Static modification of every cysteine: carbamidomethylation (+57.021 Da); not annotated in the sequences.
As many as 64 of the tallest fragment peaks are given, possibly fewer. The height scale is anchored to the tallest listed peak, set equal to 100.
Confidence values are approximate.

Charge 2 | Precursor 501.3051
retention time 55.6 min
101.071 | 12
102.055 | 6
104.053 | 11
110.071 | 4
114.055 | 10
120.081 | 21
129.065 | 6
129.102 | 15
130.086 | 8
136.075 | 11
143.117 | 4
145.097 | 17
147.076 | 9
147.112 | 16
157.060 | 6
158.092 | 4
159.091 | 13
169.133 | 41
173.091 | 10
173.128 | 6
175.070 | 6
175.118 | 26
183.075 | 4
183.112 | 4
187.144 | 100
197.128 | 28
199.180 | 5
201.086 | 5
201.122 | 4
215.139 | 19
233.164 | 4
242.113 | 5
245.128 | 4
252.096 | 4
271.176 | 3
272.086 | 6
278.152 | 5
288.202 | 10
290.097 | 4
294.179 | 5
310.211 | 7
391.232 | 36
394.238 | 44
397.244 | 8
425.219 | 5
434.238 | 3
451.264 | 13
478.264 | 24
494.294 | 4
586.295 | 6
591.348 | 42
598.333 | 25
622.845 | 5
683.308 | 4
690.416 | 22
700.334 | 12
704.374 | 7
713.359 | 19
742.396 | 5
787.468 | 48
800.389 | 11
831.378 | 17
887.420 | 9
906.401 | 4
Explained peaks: {"147.112": "y1 +K", "294.179": "y2 +F", "391.232": "y3 +P", "478.264": "y4 +S", "591.348": "y5 +I", "690.416": "y6 +V", "787.468": "y7 +P", "394.238": "y7^2", "215.139": "b2 +TL", "129.102": "y1-H2O", "130.086": "y1-NH3", "197.128": "b2-H2O", "187.144": "a2", "173.128": "internal IS-CO", "183.112": "internal IS-H2O", "201.122": "internal IS", "245.128": "internal PF", "310.211": "internal LPV", "397.244": "internal PVIS", "494.294": "internal PVISP", "120.081": "immonium F"}
Peptide: TLPVISPFK - very strong
Modified residues: none | Monoisotopic mass: 1000.5957 Da | Order not fixed by the main ion series: T1-L2

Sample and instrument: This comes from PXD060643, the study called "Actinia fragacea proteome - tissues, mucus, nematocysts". Organism(s): Actinia fragacea. Recorded for this sample: material: nematocysts; extract: SDT buffer protein extract, trypsin digest. Protease for the digest: trypsin. The mass spectrometer was Q Exactive HF.